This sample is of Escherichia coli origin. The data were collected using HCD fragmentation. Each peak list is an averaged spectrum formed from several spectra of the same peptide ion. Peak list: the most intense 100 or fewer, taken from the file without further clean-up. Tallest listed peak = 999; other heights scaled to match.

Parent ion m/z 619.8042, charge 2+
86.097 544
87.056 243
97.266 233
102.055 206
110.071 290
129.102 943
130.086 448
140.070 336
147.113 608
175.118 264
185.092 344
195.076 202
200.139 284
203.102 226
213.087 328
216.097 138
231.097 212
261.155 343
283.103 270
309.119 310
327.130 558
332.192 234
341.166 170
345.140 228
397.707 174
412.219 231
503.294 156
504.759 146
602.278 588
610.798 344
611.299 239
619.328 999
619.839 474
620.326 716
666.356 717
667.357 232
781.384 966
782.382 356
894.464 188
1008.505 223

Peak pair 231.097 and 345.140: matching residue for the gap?
Observed 114.043, residue mass 114.043, matched to asparagine (N).

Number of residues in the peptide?
10 residues in total.

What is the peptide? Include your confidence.
ETNIDYRAEK
Confidence in the match: confident

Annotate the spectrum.
86.097	imm L/I
87.056	imm N
102.055	a(1)
129.102	y(1)-H2O
130.086	y(1)-NH3
147.113	y(1)
203.102	a(2)
213.087	b(2)-H2O
216.097	internal-TN
231.097	b(2)
327.130	b(3)-H2O
345.140	b(3)
503.294	y(4)
504.759	y(8) 2+
610.798	parent-H2O 2+
611.299	parent-H2O 2+ isotope
666.356	y(5)
667.357	y(5) isotope
781.384	y(6)
782.382	y(6) isotope
894.464	y(7)
1008.505	y(8)